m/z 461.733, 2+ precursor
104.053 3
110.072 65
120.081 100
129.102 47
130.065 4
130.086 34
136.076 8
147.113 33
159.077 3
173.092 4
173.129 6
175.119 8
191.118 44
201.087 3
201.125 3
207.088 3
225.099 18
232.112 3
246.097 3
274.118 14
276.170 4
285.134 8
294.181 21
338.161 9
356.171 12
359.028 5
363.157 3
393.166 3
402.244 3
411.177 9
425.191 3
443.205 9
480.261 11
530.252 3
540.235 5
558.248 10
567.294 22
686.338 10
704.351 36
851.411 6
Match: AFHSWFK
Probability: 99%
Lower-ranked matches: none
Chemical formula: C47H59N11O9
Calculated monoisotopic mass: 921.4497 Da
Bond coverage: 5 of 6
Protein: Aminodeoxychorismate synthase component 1 (pabB, P28820)
Protein positions: 79-85
Protein's organism: Bacillus subtilis
Order taken from the database: A1-F2
Peak annotations:
immonium H 110.07
immonium F 120.08
y1-H2O 129.10
y1-NH3 130.09
y1 147.11
a2 191.12
int HS-H2O 207.09
int HS 225.10
int SW 274.12
y2-H2O 276.17
int FH 285.13
y2 294.18
b3-H2O 338.16
b3 356.17
int HSW-H2O 393.17
int HSW 411.18
b4-H2O 425.19
b4 443.21
y3 480.26
int FHSW 558.25
y4 567.29
y5-H2O 686.34
y5 704.35

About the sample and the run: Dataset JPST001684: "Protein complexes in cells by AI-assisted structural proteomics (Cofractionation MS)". The specimen is from Bacillus subtilis subsp. subtilis str. 168. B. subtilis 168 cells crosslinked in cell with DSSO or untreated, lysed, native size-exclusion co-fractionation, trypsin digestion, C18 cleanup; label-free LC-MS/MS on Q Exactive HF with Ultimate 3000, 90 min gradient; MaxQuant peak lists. Experimental condition: strain: 168. Peptides were generated by digestion with trypsin.